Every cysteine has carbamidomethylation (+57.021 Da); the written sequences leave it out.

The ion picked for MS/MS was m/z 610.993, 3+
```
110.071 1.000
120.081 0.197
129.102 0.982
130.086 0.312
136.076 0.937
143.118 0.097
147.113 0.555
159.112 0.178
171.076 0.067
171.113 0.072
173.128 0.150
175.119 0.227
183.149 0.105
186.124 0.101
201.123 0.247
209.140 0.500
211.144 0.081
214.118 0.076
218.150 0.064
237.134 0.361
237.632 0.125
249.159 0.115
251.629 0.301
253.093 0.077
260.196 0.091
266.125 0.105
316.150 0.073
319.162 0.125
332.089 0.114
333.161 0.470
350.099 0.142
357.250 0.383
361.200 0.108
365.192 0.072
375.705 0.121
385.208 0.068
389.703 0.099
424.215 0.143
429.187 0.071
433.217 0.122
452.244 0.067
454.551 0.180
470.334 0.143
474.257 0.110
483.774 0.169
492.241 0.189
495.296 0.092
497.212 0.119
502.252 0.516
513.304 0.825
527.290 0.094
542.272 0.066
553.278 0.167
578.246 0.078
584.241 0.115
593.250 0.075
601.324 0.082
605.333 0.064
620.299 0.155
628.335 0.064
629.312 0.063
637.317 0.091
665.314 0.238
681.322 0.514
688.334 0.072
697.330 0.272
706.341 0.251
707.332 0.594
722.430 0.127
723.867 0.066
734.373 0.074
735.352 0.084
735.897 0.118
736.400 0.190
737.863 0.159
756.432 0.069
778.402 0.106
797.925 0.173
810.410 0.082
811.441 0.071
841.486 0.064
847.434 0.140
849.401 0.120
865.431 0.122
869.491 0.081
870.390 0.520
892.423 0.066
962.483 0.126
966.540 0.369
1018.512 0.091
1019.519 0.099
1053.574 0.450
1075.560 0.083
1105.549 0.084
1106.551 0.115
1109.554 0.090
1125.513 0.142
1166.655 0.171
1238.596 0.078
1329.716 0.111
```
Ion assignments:
ion	m/z
y1	147.113
y2	260.196
y3	357.250
y4	470.334
y7	869.491
y8	966.540
y8++	483.774
y9	1053.574
y9++	527.290
y10	1166.655
y11	1329.716
y14++	797.925
b2	237.134
b4	365.192
b5	502.252
b5++	251.629
b6	665.314
b6++	333.161
b7	778.402
b7++	389.703
b8	865.431
b8++	433.217
b9	962.483
b10	1109.554
b12++	681.322
b13++	737.863
y1-H2O	129.102
y1-NH3	130.086
b8-H2O++	424.215
a2	209.140
a5	474.257
a6	637.317
internal VA-CO	143.118
internal VA	171.113
internal IS-CO	173.128
internal IP-CO	183.149
internal IS	201.123
internal IP	211.144
internal HD	253.093
internal AGH	266.125
internal AGHY	429.187
internal PFHD	497.212
Imm-H	110.071
Imm-F	120.081
Imm-Y	136.076
Call: HVAGHYISPFHDIPLK - 99%
Modifications: none | Molecular formula: C87H127N23O21 | Theoretical neutral mass: 1829.9577 Da | Share of listed intensity explained: 60% | Cleavages seen: 12 of 15 | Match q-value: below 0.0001 | Species: Mus musculus | Observed mass: 1829.957 Da | Order taken from the database: H1-V2, A3-G4, H11-D12
Apparently also in the isolation window: DSM(ox)YSQMWR (2+), giving y1 175.119, b3 350.099, y2 361.200, y3 492.241, y4 620.299, y5 707.332, y6 870.390

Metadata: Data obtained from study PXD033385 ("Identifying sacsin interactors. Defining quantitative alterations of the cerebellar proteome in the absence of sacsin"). Organisms in this study: Homo sapiens and Mus musculus. Recorded for this sample: strain: C57BL/6; material: cerebellum; genotype: Sacs knockout; extract: whole tissue lysate (8 M urea); method: Orbitrap Exploris 480. The digestion used trypsin. Fragmentation by HCD.